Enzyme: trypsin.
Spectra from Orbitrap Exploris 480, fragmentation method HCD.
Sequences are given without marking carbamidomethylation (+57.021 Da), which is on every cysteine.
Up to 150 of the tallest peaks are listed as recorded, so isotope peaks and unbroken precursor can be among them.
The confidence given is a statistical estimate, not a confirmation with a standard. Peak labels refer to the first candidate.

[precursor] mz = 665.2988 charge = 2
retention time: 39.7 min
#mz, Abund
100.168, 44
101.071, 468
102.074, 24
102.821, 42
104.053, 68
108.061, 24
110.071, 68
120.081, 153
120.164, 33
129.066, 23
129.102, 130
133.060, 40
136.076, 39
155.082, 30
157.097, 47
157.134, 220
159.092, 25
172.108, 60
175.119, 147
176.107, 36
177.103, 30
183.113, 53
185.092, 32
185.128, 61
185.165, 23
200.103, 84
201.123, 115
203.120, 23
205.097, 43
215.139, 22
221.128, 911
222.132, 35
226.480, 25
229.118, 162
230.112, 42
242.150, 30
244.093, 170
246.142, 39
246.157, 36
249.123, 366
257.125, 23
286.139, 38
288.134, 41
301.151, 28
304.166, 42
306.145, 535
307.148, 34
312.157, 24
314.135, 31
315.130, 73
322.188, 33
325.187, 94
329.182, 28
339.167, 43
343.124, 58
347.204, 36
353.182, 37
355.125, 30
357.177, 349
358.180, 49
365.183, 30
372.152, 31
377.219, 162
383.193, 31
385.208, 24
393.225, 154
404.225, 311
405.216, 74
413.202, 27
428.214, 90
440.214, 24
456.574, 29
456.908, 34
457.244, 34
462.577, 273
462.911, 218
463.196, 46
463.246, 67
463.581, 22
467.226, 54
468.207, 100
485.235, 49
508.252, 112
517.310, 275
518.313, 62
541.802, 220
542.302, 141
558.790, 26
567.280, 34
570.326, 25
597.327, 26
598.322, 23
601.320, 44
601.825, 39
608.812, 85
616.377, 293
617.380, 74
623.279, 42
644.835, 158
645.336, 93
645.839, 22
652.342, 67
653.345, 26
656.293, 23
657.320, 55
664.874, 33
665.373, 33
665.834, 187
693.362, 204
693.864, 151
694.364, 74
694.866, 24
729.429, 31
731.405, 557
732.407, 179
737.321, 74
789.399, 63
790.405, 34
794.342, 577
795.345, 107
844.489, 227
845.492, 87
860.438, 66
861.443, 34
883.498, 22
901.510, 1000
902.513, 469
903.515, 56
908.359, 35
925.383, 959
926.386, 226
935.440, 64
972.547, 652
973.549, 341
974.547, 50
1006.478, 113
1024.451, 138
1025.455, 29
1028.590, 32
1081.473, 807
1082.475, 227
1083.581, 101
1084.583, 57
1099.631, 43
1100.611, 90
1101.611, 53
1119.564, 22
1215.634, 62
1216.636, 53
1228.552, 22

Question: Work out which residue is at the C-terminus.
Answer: Arginine [R].

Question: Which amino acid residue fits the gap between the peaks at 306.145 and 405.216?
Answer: The spacing comes out at 99.071. That corresponds to valine (V), residue mass 99.068.

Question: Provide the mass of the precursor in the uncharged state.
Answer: M = (m/z − 1.00728) × 2 = 1328.583 Da.

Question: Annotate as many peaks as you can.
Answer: 175.119 [y(1)], 322.188 [y(2)], 393.225 [y(3)], 508.252 [y(4)], 623.279 [y(5)], 737.321 [y(6)], 794.342 [y(7)], 925.383 [y(8)], 463.196 [y(8)(2+)], 1024.451 [y(9)], 1081.473 [y(10)], 1228.552 [y(11)], 249.123 [b(2)], 306.145 [b(3)], 405.216 [b(4)], 908.359 [y(8)-NH3], 288.134 [b(3)-H2O], 221.128 [a(2)], 377.219 [a(4)], 656.293 [p-H2O(2+)], 304.166 [internal-FGV], 104.053 [immonium M], 120.081 [immonium F], 222.132 [a(2) iso1], 307.148 [b(3) iso1], 795.345 [y(7) iso1], 926.386 [y(8) iso1], 1025.455 [y(9) iso1], 1082.475 [y(10) iso1]

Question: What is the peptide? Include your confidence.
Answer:
* TFGVMGNDDAFR (almost certain, 99%)
Another precursor seems to contribute: LDQAGLDVLGTAR, charge 2, m/z 664.86; its peaks: 229.118 [b(2)], 246.157 [y(2)], 347.204 [y(3)], 357.177 [b(3)], 404.225 [y(4)], 428.214 [b(4)], 485.235 [b(5)], 517.310 [y(5)], 598.322 [b(6)], 616.377 [y(6)], 731.405 [y(7)], 844.489 [y(8)], 901.510 [y(9)], 972.547 [y(10)], 1100.611 [y(11)], 1215.634 [y(12)]